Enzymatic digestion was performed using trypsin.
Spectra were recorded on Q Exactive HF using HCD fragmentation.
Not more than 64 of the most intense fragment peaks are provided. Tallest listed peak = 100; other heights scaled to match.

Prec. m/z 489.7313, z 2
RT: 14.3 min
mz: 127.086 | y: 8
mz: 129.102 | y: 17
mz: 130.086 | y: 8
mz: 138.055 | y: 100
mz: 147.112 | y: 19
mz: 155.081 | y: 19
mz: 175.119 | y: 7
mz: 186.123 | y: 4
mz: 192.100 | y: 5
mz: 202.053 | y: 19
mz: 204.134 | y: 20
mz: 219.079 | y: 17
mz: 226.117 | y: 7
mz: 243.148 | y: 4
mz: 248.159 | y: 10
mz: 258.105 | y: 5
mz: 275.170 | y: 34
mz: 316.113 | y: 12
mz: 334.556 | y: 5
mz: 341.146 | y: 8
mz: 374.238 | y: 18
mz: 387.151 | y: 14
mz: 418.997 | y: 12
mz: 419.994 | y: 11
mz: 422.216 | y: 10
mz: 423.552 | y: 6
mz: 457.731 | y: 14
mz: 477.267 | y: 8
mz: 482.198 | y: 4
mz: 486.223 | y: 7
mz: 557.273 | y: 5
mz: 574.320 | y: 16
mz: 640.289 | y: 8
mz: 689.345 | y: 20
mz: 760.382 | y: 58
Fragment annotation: 147.112 [y1 +K], 204.134 [y2 +G], 275.170 [y3 +A], 374.238 [y4 +V], 574.320 [y6 +AE], 689.345 [y7 +D], 760.382 [y8 +A], 219.079 [b2 +AM(+15.99)], 129.102 [y1-H2O], 130.086 [y1-NH3], 186.123 [y2-H2O], 155.081 [b2-CH4SO], 226.117 [b3-CH4SO], 341.146 [b4-CH4SO], 640.289 [b7-CH4SO], 457.731 [p-CH4SO++], 258.105 [internal-ADA], 316.113 [internal-DAE], 387.151 [internal-ADAE]
Interpretation: AM(+15.99)ADAEVAGK
Estimated probability: 99%
Mods: oxidation on M2
Elemental formula: C39H67N11O16S
Calculated monoisotopic mass: 977.4488 Da
Mass error: -0.8 ppm
Intensity explained: 59%
Residues the ladder does not order: A1-M2, A5-E6